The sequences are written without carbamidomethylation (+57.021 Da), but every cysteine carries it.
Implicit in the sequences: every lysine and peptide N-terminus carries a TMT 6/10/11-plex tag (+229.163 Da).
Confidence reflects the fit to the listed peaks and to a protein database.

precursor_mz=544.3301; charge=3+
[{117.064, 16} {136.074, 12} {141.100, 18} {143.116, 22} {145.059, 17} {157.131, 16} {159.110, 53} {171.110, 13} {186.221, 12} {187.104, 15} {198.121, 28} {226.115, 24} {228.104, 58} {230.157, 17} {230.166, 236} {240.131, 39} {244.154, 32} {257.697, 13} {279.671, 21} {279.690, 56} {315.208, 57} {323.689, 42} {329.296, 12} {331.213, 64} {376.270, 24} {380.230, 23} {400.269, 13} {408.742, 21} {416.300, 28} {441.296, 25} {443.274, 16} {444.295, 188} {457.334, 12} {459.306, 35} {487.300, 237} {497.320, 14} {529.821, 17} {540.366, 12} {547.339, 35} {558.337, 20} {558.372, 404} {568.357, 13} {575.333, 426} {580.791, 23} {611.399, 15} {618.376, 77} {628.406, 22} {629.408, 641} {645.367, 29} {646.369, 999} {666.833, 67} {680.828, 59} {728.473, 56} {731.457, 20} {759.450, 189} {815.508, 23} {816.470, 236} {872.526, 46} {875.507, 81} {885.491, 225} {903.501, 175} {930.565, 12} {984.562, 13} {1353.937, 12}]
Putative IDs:
1) TLMALGSVAVT[-18.0106]K | probable
Chemical formula: C68[13C]8H133N15[15N]2O19S | Intensity explained: 83% | Protein's organism: Mus musculus | Measured neutral mass: 1629.968 Da | Order not fixed by the main ion series: none
What each peak is: 376.270 y1, 459.306 y2, 230.157 y2 2+, 558.372 y3, 279.690 y3 2+, 629.408 y4, 315.208 y4 2+, 728.473 y5, 815.508 y6, 872.526 y7, 331.213 b1, 444.295 b2, 575.333 b3, 646.369 b4, 759.450 b5, 816.470 b6, 903.501 b7, 441.296 y2-H2O, 540.366 y3-H2O, 611.399 y4-H2O, 885.491 b7-H2O, 984.562 b8-H2O, 416.300 a2, 547.339 a3, 618.376 a4, 731.457 a5, 875.507 a7, 117.064 internal GS-CO, 143.116 internal LG-CO, 145.059 internal GS, 159.110 internal SV-CO, 171.110 internal LG, 187.104 internal SV, 230.166 intact tag

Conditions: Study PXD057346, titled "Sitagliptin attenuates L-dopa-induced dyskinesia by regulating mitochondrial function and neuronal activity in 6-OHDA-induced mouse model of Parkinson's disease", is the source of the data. Sample organism: Mus musculus. Recorded for this sample: run type: fraction series; material: striatum; mixed conditions: vehicle + L-dopa and sitagliptin + L-dopa; fraction: fraction 07. Proteolysis was carried out with trypsin. Instrument used: Orbitrap Exploris 240. Fragmentation used: HCD.